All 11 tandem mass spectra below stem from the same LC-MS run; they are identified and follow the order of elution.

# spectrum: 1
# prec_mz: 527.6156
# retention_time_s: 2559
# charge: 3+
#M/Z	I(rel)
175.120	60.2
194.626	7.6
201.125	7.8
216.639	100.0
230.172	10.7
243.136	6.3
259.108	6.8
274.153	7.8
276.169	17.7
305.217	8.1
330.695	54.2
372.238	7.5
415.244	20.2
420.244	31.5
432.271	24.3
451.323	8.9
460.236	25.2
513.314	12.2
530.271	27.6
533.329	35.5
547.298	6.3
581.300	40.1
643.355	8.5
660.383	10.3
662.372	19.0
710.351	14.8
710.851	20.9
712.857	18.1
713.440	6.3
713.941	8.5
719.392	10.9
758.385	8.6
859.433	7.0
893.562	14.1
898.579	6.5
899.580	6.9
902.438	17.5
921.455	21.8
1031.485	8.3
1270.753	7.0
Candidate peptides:
* (tmtpro)-DLEGSDIDTRR 0.99
Formula: C58[13C]7H110N18[15N]2O25
Calculated mass: 1579.8127 Da
Intensity explained: 74%
Backbone bonds with an ion: 8 of 10
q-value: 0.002
Peak annotations: [(175.12, "y1"), (432.27, "y3"), (216.64, "y3++"), (547.30, "y4"), (274.15, "y4++"), (660.38, "y5"), (330.70, "y5++"), (460.24, "y8++"), (581.30, "y10++"), (420.24, "b1"), (533.33, "b2"), (662.37, "b3"), (719.39, "b4"), (921.46, "b6"), (415.24, "y3-NH3"), (530.27, "y4-NH3"), (643.36, "y5-NH3"), (758.39, "y6-NH3"), (902.44, "y8-NH3"), (1031.49, "y9-NH3"), (243.14, "int LE"), (305.22, "intact tag")]

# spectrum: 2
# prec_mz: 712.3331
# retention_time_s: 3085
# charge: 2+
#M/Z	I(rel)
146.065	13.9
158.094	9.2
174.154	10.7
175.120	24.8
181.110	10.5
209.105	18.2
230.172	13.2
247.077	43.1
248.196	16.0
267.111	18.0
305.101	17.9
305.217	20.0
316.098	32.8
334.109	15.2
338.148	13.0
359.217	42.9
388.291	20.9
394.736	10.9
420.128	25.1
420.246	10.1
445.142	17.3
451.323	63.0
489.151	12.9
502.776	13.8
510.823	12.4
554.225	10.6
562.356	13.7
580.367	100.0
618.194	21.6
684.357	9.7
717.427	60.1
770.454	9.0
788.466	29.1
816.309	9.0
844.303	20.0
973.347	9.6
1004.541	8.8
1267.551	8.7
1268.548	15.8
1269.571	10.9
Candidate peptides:
* (ac)-MMDSEAHEK(tmtpro) 0.99
Formula: C52[13C]7H95N13[15N]2O21S2
Calculated mass: 1422.6444 Da
Intensity explained: 72%
Backbone bonds with an ion: 6 of 8
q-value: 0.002
Peak annotations: [(451.32, "y1"), (580.37, "y2"), (717.43, "y3"), (788.47, "y4"), (394.74, "y4++"), (1004.54, "y6"), (502.78, "y6++"), (305.10, "b2"), (420.13, "b3"), (844.30, "b7"), (973.35, "b8"), (562.36, "y2-H2O"), (770.45, "y4-H2O"), (489.15, "b4-H2O"), (618.19, "b5-H2O"), (146.07, "a1"), (816.31, "a7"), (181.11, "int AH-CO"), (209.11, "int AH"), (247.08, "int MD"), (267.11, "int HE"), (316.10, "int MDS-H2O"), (334.11, "int MDS"), (338.15, "int EAH"), (305.22, "intact tag")]

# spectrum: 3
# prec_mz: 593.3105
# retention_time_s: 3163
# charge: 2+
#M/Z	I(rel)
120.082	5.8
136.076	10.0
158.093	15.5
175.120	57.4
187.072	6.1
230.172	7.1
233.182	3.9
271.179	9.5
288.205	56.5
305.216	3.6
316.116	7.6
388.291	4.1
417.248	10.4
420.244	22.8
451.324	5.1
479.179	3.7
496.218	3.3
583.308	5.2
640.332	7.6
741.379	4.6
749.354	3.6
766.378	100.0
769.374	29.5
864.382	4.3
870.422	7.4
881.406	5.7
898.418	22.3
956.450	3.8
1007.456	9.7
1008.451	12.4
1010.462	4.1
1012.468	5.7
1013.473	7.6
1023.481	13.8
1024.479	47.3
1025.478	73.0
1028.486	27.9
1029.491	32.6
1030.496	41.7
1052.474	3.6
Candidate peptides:
* (tmtpro)-DYGEELR 0.99
Formula: C45[13C]7H81N11[15N]2O18
Calculated mass: 1184.5998 Da
Intensity explained: 54%
Backbone bonds with an ion: 6 of 6
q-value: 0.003
Peak annotations: [(175.12, "y1"), (288.21, "y2"), (417.25, "y3"), (766.38, "y6"), (420.24, "b1"), (583.31, "b2"), (640.33, "b3"), (769.37, "b4"), (898.42, "b5"), (158.09, "y1-NH3"), (271.18, "y2-NH3"), (749.35, "y6-NH3"), (741.38, "a4"), (870.42, "a5"), (187.07, "int GE"), (316.12, "int GEE"), (479.18, "int YGEE"), (136.08, "immonium Y"), (305.22, "intact tag")]

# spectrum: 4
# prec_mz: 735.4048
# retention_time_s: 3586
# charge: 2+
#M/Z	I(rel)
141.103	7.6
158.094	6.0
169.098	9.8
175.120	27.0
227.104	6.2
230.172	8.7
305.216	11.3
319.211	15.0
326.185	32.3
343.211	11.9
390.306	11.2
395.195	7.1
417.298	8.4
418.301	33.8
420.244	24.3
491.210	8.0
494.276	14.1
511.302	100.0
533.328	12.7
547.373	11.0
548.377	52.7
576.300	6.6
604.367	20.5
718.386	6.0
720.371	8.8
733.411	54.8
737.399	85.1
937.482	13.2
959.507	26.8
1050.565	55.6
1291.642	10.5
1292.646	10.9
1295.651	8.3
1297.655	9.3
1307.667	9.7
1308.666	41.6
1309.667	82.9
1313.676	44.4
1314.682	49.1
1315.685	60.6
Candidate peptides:
* (tmtpro)-DLAEPEPAPAR 0.99
Formula: C58[13C]7H105N15[15N]2O21
Calculated mass: 1468.7846 Da
Intensity explained: 52%
Backbone bonds with an ion: 7 of 10
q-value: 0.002
Peak annotations: [(175.12, "y1"), (343.21, "y3"), (511.30, "y5"), (737.40, "y7"), (937.48, "y9"), (1050.57, "y10"), (420.24, "b1"), (533.33, "b2"), (604.37, "b3"), (733.41, "b4"), (959.51, "b6"), (158.09, "y1-NH3"), (326.19, "y3-NH3"), (494.28, "y5-NH3"), (720.37, "y7-NH3"), (141.10, "int PA-CO"), (169.10, "int PA"), (227.10, "int EP"), (395.20, "int PEPA"), (305.22, "intact tag")]

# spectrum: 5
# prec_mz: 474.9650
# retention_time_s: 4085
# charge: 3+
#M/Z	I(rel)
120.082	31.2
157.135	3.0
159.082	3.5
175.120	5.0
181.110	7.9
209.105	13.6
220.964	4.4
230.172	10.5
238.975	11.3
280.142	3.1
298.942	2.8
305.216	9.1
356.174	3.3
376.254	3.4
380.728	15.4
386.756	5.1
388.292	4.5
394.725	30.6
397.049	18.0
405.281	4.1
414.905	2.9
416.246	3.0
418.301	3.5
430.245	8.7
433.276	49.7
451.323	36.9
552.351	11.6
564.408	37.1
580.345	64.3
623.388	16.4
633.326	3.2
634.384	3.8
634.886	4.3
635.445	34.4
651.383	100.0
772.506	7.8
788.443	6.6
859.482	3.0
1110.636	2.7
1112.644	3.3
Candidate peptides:
* (tmtpro)-QFAHALK(tmtpro) 0.99
Formula: C54[13C]14H109N13[15N]4O15
Calculated mass: 1421.8640 Da
Intensity explained: 82%
Backbone bonds with an ion: 6 of 6
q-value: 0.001
Peak annotations: [(451.32, "y1"), (564.41, "y2"), (635.45, "y3"), (772.51, "y4"), (386.76, "y4++"), (433.28, "b1"), (580.35, "b2"), (651.38, "b3"), (788.44, "b4"), (394.73, "b4++"), (859.48, "b5"), (430.25, "b5++"), (405.28, "a1"), (552.35, "a2"), (623.39, "a3"), (181.11, "int AH-CO"), (209.11, "int AH"), (280.14, "int AHA"), (356.17, "int FAH"), (120.08, "immonium F"), (305.22, "intact tag")]

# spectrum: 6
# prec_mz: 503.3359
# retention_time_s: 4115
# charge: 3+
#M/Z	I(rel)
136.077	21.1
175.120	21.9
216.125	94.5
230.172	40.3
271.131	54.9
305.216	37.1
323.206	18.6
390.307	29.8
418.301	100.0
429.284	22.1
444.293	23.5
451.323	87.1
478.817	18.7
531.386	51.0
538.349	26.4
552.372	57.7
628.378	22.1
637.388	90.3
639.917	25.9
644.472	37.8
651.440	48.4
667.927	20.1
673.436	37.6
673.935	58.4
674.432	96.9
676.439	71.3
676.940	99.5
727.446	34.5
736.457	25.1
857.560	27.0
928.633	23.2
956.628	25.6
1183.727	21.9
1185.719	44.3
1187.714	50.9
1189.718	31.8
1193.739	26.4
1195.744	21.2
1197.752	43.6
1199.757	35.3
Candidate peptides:
* (tmtpro)-RPSVLVTK(tmtpro) 0.95
Formula: C56[13C]14H124N14[15N]4O17
Calculated mass: 1506.9743 Da
Intensity explained: 24%
Backbone bonds with an ion: 4 of 7
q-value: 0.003
Peak annotations: [(451.32, "y1"), (552.37, "y2"), (651.44, "y3"), (323.21, "b3++"), (857.56, "b5"), (429.28, "b5++"), (956.63, "b6"), (478.82, "b6++"), (628.38, "b3-NH3"), (727.45, "b4-NH3"), (928.63, "a6"), (305.22, "intact tag")]

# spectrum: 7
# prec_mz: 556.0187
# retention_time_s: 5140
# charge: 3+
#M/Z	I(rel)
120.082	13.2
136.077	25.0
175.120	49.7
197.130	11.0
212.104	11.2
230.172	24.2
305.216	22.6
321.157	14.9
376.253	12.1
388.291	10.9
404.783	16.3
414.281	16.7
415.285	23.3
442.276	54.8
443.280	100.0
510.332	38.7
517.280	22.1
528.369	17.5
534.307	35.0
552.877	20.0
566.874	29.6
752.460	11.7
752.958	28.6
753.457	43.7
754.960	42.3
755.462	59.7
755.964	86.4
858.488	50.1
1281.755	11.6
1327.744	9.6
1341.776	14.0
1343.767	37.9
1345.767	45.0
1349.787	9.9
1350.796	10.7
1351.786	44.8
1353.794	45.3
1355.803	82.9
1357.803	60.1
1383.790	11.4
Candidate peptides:
* (tmtpro)-AK(tmtpro)PNIPVYR 0.99
Formula: C65[13C]14H130N16[15N]4O18
Calculated mass: 1665.0223 Da
Intensity explained: 25%
Backbone bonds with an ion: 5 of 8
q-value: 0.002
Peak annotations: [(175.12, "y1"), (534.31, "y4"), (858.49, "y7"), (376.25, "b1"), (404.78, "b2++"), (510.33, "b4++"), (566.87, "b5++"), (321.16, "y2-NH3"), (517.28, "y4-NH3"), (136.08, "immonium Y"), (305.22, "intact tag")]

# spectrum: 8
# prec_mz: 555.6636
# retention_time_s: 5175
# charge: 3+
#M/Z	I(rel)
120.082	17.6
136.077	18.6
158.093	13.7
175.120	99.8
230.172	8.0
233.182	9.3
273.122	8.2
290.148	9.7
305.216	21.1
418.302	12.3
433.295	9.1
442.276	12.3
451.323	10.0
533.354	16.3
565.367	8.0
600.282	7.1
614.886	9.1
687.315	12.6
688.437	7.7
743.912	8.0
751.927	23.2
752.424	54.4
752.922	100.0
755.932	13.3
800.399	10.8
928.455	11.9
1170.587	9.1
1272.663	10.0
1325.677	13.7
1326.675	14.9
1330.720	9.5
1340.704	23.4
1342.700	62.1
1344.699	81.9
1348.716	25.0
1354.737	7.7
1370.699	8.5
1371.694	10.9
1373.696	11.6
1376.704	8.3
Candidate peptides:
* (tmtpro)-K(tmtpro)QLSYFDR 0.99
Formula: C64[13C]14H123N15[15N]4O20
Calculated mass: 1663.9543 Da
Intensity explained: 32%
Backbone bonds with an ion: 7 of 7
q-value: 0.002
Peak annotations: [(175.12, "y1"), (290.15, "y2"), (600.28, "y4"), (687.32, "y5"), (800.40, "y6"), (928.46, "y7"), (433.30, "b2++"), (533.35, "b4++"), (614.89, "b5++"), (158.09, "y1-NH3"), (273.12, "y2-NH3"), (120.08, "immonium F"), (136.08, "immonium Y"), (305.22, "intact tag")]

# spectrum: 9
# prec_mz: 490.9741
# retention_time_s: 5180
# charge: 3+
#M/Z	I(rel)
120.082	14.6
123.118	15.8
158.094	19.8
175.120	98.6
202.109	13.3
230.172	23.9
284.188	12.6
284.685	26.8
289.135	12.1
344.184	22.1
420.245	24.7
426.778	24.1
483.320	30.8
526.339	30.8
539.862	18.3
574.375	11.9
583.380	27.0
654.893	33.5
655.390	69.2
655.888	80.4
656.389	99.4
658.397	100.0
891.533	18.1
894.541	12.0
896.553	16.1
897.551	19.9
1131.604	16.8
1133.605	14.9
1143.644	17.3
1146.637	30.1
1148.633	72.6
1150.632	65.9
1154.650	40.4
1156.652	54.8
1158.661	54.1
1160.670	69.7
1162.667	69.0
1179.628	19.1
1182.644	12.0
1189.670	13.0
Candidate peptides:
* (tmtpro)-DK(tmtpro)LLSMR 0.99
Formula: C52[13C]14H117N13[15N]4O17S
Calculated mass: 1469.8885 Da
Intensity explained: 21%
Backbone bonds with an ion: 6 of 6
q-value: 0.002
Peak annotations: [(175.12, "y1"), (526.34, "y6++"), (420.25, "b1"), (426.78, "b2++"), (483.32, "b3++"), (539.86, "b4++"), (583.38, "b5++"), (158.09, "y1-NH3"), (289.14, "y2-NH3"), (574.38, "b5-H2O++")]

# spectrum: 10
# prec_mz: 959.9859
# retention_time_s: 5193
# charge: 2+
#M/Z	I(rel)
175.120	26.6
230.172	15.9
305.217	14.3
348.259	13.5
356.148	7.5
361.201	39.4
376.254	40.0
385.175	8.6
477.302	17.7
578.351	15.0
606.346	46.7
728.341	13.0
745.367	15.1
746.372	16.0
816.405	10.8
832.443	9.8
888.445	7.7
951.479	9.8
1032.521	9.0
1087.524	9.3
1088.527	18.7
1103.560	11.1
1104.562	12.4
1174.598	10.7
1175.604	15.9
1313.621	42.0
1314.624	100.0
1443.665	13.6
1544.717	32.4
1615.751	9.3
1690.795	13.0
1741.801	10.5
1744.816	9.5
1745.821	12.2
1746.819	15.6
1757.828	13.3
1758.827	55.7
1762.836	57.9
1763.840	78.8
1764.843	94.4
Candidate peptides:
* (tmtpro)-ATEPEEAAAPTGEWR 0.99
Formula: C77[13C]7H128N20[15N]2O29
Calculated mass: 1917.9393 Da
Intensity explained: 38%
Backbone bonds with an ion: 9 of 14
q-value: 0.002
Peak annotations: [(175.12, "y1"), (361.20, "y2"), (745.37, "y6"), (816.41, "y7"), (1087.52, "y10"), (1313.62, "y12"), (376.25, "b1"), (477.30, "b2"), (606.35, "b3"), (832.44, "b5"), (1032.52, "b7"), (1103.56, "b8"), (1174.60, "b9"), (728.34, "y6-NH3"), (348.26, "a1"), (578.35, "a3"), (356.15, "int EPE"), (385.18, "int PTGE"), (305.22, "intact tag"), (1104.56, "b8 M+1")]

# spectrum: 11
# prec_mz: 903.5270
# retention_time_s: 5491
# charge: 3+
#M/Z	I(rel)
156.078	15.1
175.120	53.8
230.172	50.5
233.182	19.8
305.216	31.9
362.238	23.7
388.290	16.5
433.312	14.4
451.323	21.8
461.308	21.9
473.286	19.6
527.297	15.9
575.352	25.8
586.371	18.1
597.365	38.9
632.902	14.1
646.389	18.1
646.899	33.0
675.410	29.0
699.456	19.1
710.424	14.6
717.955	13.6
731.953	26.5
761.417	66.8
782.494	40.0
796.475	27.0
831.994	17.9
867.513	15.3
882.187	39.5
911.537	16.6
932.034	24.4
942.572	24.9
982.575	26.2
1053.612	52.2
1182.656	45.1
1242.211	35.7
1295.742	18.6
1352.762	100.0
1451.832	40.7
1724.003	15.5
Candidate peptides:
* (tmtpro)-GVNADK(tmtpro)VGIEAAEM(ox)LLANLR 0.90
Formula: C105[13C]14H204N28[15N]4O36S
Calculated mass: 2707.5188 Da
Intensity explained: 78%
Backbone bonds with an ion: 17 of 19
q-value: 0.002
Peak annotations: [(175.12, "y1"), (473.29, "y4"), (586.37, "y5"), (699.46, "y6"), (362.24, "b1"), (461.31, "b2"), (575.35, "b3"), (646.39, "b4"), (761.42, "b5"), (597.37, "b6++"), (646.90, "b7++"), (675.41, "b8++"), (731.95, "b9++"), (796.48, "b10++"), (831.99, "b11++"), (867.51, "b12++"), (932.03, "b13++"), (782.49, "y7-CH4SO"), (911.54, "y8-CH4SO"), (982.58, "y9-CH4SO"), (1053.61, "y10-CH4SO"), (1182.66, "y11-CH4SO"), (1295.74, "y12-CH4SO"), (1352.76, "y13-CH4SO"), (1451.83, "y14-CH4SO"), (433.31, "a2"), (882.19, "p-CH4SO+++"), (305.22, "intact tag")]

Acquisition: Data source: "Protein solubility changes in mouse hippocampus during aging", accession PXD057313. The analysed material came from Mus musculus. The protease used was trypsin. The spectra come from Orbitrap Exploris 480, and fragmentation was by HCD.